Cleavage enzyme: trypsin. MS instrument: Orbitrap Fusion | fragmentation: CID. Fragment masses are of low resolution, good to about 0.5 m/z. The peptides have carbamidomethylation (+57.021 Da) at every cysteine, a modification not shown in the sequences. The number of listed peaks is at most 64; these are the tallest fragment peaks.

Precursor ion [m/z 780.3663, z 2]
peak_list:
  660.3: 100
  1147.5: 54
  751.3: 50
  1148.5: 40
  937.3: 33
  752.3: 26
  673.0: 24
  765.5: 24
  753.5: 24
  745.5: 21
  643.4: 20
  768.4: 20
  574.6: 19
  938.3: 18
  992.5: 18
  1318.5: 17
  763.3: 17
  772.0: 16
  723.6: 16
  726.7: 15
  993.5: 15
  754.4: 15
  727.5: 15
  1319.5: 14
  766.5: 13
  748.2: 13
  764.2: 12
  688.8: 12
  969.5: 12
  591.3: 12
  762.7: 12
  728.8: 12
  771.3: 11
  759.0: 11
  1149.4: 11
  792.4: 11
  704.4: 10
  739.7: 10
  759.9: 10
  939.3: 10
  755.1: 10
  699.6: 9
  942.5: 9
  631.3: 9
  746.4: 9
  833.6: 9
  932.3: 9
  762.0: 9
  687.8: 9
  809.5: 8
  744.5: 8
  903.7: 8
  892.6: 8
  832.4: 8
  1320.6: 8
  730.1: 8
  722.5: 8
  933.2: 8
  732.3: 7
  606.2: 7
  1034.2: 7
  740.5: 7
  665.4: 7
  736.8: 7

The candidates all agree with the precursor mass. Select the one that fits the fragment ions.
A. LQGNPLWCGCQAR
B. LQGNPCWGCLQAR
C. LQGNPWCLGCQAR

Answer: A (LQGNPLWCGCQAR). b and y ions that find a matching peak: 10 for A, 6 for B and 8 for C.

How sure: very high, 99%
Annotated peaks:
y5	591.3
y6	751.3
y7	937.3
y9	1147.5
y10++	631.3
y11	1318.5
b7	809.5
b8	969.5
b6-NH3	606.2
b7-NH3	792.4
prec-H2O++	771.3
y6 iso1	752.3
y7 iso1	938.3
y9 iso1	1148.5
y11 iso1	1319.5